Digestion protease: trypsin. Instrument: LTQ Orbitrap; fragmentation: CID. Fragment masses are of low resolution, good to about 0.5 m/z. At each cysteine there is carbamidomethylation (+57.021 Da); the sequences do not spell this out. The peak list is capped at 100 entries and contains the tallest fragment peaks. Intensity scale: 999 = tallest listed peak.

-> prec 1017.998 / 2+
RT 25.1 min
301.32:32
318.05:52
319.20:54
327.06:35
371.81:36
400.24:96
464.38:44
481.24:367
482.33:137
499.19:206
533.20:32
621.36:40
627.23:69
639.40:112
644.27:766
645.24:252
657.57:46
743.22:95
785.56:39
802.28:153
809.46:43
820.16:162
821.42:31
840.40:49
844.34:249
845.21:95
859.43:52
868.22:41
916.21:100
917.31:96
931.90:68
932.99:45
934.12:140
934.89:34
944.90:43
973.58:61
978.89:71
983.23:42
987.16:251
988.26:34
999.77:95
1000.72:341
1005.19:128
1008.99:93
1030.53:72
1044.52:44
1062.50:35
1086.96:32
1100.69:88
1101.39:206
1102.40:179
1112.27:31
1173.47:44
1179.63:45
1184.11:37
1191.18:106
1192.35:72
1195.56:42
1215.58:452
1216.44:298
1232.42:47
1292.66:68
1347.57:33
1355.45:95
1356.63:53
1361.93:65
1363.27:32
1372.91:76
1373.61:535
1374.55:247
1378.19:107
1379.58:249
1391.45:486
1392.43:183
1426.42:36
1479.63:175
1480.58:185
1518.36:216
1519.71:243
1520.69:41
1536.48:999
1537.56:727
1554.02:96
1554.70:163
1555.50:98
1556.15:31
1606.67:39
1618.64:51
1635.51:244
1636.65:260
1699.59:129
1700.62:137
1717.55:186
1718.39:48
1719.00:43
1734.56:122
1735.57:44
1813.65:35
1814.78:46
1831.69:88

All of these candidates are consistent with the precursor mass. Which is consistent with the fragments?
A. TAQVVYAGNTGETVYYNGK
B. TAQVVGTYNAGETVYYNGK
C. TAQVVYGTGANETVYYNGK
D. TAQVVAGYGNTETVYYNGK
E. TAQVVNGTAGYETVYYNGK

Candidate B. b and y ions matched to peaks: 24 for A, 30 for B, 24 for C, 22 for D and 21 for E.

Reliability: 0.99
Fragment assignments: y14 = 1536.48; y5 = 644.27; y14 M+1 = 1537.56; b14-H2O = 1373.61; b14 = 1391.45; y11 = 1215.58; y4 = 481.24; y11 M+1 = 1216.44; y15 M+1 = 1636.65; y5 M+1 = 645.24; y7 = 844.34; y15 = 1635.51; y10 = 1101.39; b5 = 499.19; b16 = 1717.55; y13 M+1 = 1480.58; b14 M+1 = 1392.43; y10 M+1 = 1102.40; y13 = 1479.63; b15 = 1554.70; b8 = 820.16; b8-H2O = 802.28; y4 M+1 = 482.33; b16-H2O M+1 = 1700.62; b16-H2O = 1699.59; b10 = 1005.19; y16 = 1734.56; b7-H2O = 639.40; b15 M+1 = 1555.50; b4 = 400.24; y7 M+1 = 845.21; y6 = 743.22; precursor-H2O^2 = 1008.99; b17 = 1831.69; y9 = 1030.53; y5-NH3 = 627.23; b13 = 1292.66; y17^2 = 931.90; y3 = 318.05; y15-NH3 = 1618.64; b16 M+1 = 1718.39; b17-NH3 = 1814.78; b12-H2O = 1173.47; y16 M+1 = 1735.57; b11-H2O = 1044.52; b11 = 1062.50; b17-H2O = 1813.65